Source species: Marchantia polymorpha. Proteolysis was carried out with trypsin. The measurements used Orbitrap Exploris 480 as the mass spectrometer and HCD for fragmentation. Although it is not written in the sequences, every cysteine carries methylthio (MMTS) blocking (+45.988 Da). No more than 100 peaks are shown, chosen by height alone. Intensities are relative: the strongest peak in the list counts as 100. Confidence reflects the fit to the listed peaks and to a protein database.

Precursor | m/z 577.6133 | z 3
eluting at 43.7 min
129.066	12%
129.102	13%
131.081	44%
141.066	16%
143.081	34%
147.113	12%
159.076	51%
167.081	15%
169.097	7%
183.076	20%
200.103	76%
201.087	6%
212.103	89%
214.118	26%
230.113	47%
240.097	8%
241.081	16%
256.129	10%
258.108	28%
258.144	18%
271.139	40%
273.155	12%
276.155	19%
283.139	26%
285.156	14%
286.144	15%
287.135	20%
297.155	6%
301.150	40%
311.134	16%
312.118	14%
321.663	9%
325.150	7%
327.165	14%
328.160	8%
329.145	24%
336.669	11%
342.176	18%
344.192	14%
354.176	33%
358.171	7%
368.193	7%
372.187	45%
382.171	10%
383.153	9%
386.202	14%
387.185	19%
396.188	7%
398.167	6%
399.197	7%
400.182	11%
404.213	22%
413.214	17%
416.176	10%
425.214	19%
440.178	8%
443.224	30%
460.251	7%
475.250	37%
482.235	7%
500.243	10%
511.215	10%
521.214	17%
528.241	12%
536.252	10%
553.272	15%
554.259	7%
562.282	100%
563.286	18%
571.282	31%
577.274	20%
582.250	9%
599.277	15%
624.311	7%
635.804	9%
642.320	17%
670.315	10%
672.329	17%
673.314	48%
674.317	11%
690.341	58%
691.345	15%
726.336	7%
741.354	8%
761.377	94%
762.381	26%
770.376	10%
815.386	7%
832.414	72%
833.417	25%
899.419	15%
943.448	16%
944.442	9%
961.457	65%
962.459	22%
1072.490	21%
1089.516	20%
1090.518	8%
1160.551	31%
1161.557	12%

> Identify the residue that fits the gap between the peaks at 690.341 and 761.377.
That is a gap of 71.036, so it matches alanine (A) (residue mass 71.037).

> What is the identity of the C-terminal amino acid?
K (lysine).

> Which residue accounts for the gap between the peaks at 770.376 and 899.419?
Taking the difference yields 129.043, in agreement with glutamate (E), residue mass 129.043.

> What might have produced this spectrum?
{"ASAAAAQAQEAAQSAQEK": "confident"}

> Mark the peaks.
129.102	y_1-H2O+
131.081	a_2+
141.066	b_2-H2O+
143.081	internal AA
147.113	y_1+
159.076	b_2+
183.076	internal EA-H2O
200.103	internal AQ
201.087	internal EA
212.103	b_3-H2O+
214.118	internal AAA
230.113	b_3+
240.097	internal QE-H2O
258.108	internal QE
258.144	y_2-H2O+
271.139	internal AAQ
273.155	a_4+
276.155	y_2+
283.139	b_4-H2O+
285.156	internal AAAA
287.135	internal AQS
301.150	b_4+
311.134	internal AQE-H2O
328.160	internal QAQ
329.145	internal AQE
336.669	y_6-H2O++
342.176	internal AAAQ
344.192	a_5+
354.176	b_5-H2O+
358.171	internal AAQS
372.187	b_5+
386.202	y_3-H2O+
387.185	y_3-NH3+
399.197	internal AQAQ
400.182	internal AQEA
404.213	y_3+
416.176	internal SAQE
425.214	b_6-H2O+
443.224	b_6+
475.250	y_4+
536.252	y_10-H2O++
553.272	b_7-H2O+
554.259	b_7-NH3+
562.282	y_5+
563.286	y_5+ 13C
571.282	b_7+
624.311	b_8-H2O+
635.804	y_12-H2O++
642.320	b_8+
672.329	y_6-H2O+
673.314	y_6-NH3+
674.317	y_6-NH3+ 13C
690.341	y_6+
691.345	y_6+ 13C
761.377	y_7+
762.381	y_7+ 13C
770.376	b_9+
815.386	y_8-NH3+
832.414	y_8+
833.417	y_8+ 13C
899.419	b_10+
943.448	y_9-H2O+
961.457	y_9+
962.459	y_9+ 13C
1072.490	y_10-NH3+
1089.516	y_10+
1090.518	y_10+ 13C
1160.551	y_11+
1161.557	y_11+ 13C

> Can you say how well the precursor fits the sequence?
theoretical_mz=577.6150; error=-2.9 ppm.